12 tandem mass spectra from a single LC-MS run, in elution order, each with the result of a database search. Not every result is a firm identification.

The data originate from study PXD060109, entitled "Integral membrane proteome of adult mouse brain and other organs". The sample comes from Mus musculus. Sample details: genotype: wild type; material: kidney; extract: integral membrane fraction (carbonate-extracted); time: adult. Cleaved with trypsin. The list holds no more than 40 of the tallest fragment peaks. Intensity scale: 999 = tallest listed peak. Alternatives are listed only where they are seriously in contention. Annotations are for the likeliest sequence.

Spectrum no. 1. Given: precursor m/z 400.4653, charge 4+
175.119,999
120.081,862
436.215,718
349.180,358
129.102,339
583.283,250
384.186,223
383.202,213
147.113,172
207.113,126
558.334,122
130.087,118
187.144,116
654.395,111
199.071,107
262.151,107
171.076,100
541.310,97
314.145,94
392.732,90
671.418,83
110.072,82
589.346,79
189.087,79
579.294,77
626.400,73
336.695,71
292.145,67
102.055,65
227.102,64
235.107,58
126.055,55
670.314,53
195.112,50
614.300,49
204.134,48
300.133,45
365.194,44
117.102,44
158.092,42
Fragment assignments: y1 +K 147.113, y9(2+) 579.294, y1-H2O 129.102, y1-NH3 130.087, immonium H 110.072
Candidate sequences:
1. VQTLLQDHKHHDK 60%
2. another sequence or form 40%

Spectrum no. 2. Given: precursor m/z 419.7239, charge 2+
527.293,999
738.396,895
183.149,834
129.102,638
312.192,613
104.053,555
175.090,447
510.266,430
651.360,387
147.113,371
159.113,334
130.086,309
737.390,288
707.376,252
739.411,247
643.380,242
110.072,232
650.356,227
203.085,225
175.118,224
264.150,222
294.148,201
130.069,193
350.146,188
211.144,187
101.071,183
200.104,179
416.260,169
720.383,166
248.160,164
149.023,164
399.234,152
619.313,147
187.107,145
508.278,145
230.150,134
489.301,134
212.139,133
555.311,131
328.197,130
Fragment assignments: y1 +K 147.113, y5 489.301, b3 +[-17.0265]-QTH 350.146, y1-H2O 129.102, y1-NH3 130.086, y4-NH3(2+) 187.107, immonium Q 101.071, immonium H 110.072
Candidate sequences:
1. [-17.0265]-QTHVSGVK 55%
2. another sequence or form 45%

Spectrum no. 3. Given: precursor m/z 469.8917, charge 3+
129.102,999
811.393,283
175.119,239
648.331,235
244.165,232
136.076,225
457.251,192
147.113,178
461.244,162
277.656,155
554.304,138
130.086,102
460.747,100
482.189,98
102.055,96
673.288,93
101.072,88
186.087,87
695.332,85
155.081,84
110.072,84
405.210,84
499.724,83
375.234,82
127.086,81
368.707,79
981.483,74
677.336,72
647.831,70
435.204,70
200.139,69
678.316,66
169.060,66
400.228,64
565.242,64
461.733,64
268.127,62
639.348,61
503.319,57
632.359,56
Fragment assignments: y1 +R 175.119, y4 +GAP 400.228, y5 +G 457.251, y6 +P 554.304, y6(2+) 277.656, b2 +GP 155.081, a2 127.086, immonium Q 101.072
Candidate sequences:
1. GPSPQDQSGPGGAPR 90%

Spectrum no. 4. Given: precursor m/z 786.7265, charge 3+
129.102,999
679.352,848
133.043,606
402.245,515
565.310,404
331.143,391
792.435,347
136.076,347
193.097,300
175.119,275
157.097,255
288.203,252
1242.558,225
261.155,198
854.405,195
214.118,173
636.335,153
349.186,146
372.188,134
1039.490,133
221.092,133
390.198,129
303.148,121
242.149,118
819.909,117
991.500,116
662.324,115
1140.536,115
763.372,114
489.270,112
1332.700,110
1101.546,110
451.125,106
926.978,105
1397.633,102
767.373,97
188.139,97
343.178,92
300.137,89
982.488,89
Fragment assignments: y2 +NK 261.155, y3 +E 390.198, y4 +V 489.270, y5 +F 636.335, y6 +M 767.373, y7 +S 854.405, y9 +GQ 1039.490, y10 +T 1140.536, y12 +EQ 1397.633, y13(2+) +K 763.372, y14(2+) +L 819.909, y16(2+) +TI 926.978, y17(2+) +E 991.500, y19(2+) +GY 1101.546, b2 +GV 157.097, b3 +G 214.118, y3-H2O 372.188, y17-H2O(2+) 982.488, a2 129.102, internal-GY-CO 193.097, internal-GY 221.092, immonium Y 136.076
Candidate sequences:
1. GVGYETILKEQTGQSMFVENK 99%

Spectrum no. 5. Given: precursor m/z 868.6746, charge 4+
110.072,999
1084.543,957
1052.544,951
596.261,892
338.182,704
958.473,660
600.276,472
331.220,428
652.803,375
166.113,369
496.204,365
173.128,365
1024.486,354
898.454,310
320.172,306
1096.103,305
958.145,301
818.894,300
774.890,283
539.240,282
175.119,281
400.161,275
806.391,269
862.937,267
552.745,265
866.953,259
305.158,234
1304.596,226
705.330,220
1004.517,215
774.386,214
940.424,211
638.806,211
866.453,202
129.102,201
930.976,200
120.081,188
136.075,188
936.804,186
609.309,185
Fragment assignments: y1 +R 175.119, y2 +R 331.220, y2(2+) 166.113, y4 +YD 609.309, y4(2+) 305.158, y14(2+) 806.391, y15(2+) +I 862.937, y16(2+) +A 898.454, y19(2+) +PFQ 1084.543, y25(3+) 958.145, b3 +SLH 338.182, b5 +FD 600.276, b9(2+) 539.240, b10(2+) +N 596.261, b11 +L 1304.596, b11(2+) 652.803, y8-NH3 1004.517, y16-CH4SO(2+) 866.453, y19-CH4SO(2+) 1052.544, b3-H2O 320.172, a2 173.128, internal-HFD 400.161, internal-PQDHNL 705.330, immonium H 110.072, immonium F 120.081, immonium Y 136.075, y16-CH4SO(2+) 13C 866.953, y25(3+) 13C 958.473
Candidate sequences:
1. SLHFDPQDHNLPFQAISVEGM[+15.9949]AIALDYDRR 90%

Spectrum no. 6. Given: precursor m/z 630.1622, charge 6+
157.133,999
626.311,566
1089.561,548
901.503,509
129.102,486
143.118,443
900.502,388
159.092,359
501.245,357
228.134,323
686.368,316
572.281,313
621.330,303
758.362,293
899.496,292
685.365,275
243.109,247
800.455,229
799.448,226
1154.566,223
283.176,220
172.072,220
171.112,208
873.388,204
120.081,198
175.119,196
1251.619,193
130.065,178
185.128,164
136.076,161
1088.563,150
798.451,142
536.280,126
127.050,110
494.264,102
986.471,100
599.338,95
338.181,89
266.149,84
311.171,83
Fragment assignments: y1 +R 175.119, y2 +Y 338.181, y3 +Y 501.245, y4 +A 572.281, y5 +W 758.362, y6 +D 873.388, y7 +I 986.471, y9 +PA 1154.566, y10 +P 1251.619, y10(2+) 626.311, b2 +AI 185.128, a2 157.133, internal-IG-CO 143.118, internal-IG 171.112, internal-GN 172.072, internal-GNA 243.109, internal-PPA 266.149, immonium F 120.081, immonium Y 136.076, immonium W 159.092
Candidate sequences:
1. AIGNALKSWNETFHARLASLSEKPPAIDWAYYR 90%

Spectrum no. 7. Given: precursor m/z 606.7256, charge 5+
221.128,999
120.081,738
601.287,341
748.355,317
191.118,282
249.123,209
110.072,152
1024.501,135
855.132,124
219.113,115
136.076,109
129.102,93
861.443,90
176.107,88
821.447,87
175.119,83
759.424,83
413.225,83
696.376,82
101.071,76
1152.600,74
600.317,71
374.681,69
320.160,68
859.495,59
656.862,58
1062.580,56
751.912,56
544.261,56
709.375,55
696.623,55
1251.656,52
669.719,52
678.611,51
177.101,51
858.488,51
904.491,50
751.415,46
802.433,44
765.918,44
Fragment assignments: y1 +R 175.119, y3 +TH 413.225, y4 +M 544.261, y5 +G 601.287, y6 +F 748.355, y6(2+) 374.681, y7 +I 861.443, y8 +Y 1024.501, y9 +K 1152.600, y10 +V 1251.656, y12(2+) +HL 751.415, y19(3+) 802.433, y20(3+) +G 821.447, y21(3+) +T 855.132, b2 +TF 249.123, b3 +A 320.160, a2 221.128, internal-FA-CO 191.118, internal-FA 219.113, immonium H 110.072, immonium F 120.081, immonium Y 136.076, y12(2+) 13C 751.912
Candidate sequences:
1. TFAFTGPNRYLLFHLVKYIFGMTHR 99%

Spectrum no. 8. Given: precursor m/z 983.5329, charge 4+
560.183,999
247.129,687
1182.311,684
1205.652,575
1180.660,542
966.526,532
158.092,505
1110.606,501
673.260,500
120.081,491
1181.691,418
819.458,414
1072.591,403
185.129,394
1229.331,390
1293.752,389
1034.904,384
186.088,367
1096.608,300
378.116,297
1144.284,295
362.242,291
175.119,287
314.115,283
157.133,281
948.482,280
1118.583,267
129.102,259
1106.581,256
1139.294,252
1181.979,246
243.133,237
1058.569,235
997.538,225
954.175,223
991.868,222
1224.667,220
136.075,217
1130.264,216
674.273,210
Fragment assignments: no assignments
Candidate sequences: not identified

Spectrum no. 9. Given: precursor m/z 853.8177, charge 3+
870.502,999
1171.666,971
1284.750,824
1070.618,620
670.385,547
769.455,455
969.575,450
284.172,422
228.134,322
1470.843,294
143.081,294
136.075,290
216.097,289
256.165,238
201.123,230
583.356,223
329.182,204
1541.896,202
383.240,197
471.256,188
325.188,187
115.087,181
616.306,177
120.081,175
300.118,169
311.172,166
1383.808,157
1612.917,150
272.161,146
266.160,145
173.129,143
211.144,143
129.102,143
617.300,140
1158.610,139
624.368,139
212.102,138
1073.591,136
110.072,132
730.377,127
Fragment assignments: y2 +HK 284.172, y3 +V 383.240, y5 +SI 583.356, y6 +S 670.385, y7 +V 769.455, y8 +T 870.502, y9 +V 969.575, y10 +T 1070.618, y11 +T 1171.666, y12 +L 1284.750, y13 +V 1383.808, y14 +S 1470.843, y15 +A 1541.896, y16 +A 1612.917, b2 +AA 143.081, b3 +L 256.165, b5 +NT 471.256, y1-H2O 129.102, y2-H2O 266.160, b6-H2O 616.306, b7-NH3 730.377, b12-H2O 1158.610, a2 115.087, internal-LS-CO 173.129, internal-LS 201.123, internal-NT 216.097, internal-LN 228.134, internal-SLA 272.161, internal-LNT-H2O 311.172, internal-LNT 329.182, immonium H 110.072, immonium Y 136.075
Candidate sequences:
1. AALNTYLSLAASVLTTVTVSSIVHK 99%

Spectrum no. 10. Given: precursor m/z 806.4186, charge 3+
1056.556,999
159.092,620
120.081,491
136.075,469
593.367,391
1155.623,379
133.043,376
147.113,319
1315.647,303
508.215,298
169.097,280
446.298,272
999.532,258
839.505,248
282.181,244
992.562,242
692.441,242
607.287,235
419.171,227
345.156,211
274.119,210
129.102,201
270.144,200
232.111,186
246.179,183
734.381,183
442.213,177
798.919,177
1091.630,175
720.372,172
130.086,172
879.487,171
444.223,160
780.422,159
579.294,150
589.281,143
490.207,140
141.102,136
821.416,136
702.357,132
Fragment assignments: y1 +K 147.113, y2 +V 246.179, y4 +SL 446.298, y5 +F 593.367, y6 +V 692.441, y7 +F 839.505, y8 +C[+57.0215] 999.532, y9 +G 1056.556, y10 +V 1155.623, y11 +C[+57.0215] 1315.647, y14(2+) +PAL 798.919, b4 508.215, b5 +V 607.287, b6 +I 720.372, b7 +T 821.416, y1-H2O 129.102, y1-NH3 130.086, b3-H2O 419.171, b4-H2O 490.207, b5-H2O 589.281, b6-H2O 702.357, a5 579.294, internal-PA-CO 141.102, internal-PA 169.097, internal-TPA 270.144, internal-SW 274.119, internal-PAL 282.181, internal-SWA 345.156, internal-PALC[+57.0215] 442.213, internal-SWAV 444.223, immonium F 120.081, immonium C(cam) 133.043, immonium Y 136.075, immonium W 159.092
Candidate sequences:
1. YSWAVITPALC[+57.0215]VGC[+57.0215]FVFSLVK 99%

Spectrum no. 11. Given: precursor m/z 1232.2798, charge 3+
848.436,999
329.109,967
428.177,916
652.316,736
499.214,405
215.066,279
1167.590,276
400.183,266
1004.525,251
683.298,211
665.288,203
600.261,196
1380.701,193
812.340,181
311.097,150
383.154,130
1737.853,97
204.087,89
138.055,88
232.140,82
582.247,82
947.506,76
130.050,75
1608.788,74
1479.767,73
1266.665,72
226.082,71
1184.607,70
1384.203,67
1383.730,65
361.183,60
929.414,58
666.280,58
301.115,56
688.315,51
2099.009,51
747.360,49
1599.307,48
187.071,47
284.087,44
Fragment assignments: no assignments
Candidate sequences: no reliable match

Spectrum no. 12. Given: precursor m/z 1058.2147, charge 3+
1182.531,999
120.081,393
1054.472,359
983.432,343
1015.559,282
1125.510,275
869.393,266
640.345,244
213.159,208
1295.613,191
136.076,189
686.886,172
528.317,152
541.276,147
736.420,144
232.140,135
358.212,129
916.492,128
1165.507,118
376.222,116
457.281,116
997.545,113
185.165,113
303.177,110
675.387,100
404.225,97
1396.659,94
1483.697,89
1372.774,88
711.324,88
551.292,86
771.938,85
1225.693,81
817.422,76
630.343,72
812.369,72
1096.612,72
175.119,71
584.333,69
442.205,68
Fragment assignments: y1 +R 175.119, y2 +G 232.140, y3 +A 303.177, y4 +T 404.225, y5 +F 551.292, y6 +C[+57.0215] 711.324, y7 +T 812.369, y8 +G 869.393, y9 +N 983.432, y10 +A 1054.472, y11 +A 1125.510, y12 +G 1182.531, y13 +I 1295.613, y14 +T 1396.659, y15 +S 1483.697, b2 +VL 213.159, b3 +Y 376.222, b7 817.422, b8 +V 916.492, b9 +V 1015.559, b11 +PL 1225.693, b12 +F 1372.774, y12-NH3 1165.507, b3-H2O 358.212, b9-H2O 997.545, a2 185.165, internal-PASW 442.205, internal-VPLF 457.281, internal-PLFVA 528.317, internal-PASWV 541.276, internal-PASWVV 640.345, internal-PLFVAF 675.387, immonium F 120.081, immonium Y 136.076
Candidate sequences:
1. VLYPASWVVPLFVAFSTIGAANGTC[+57.0215]FTAGR 99%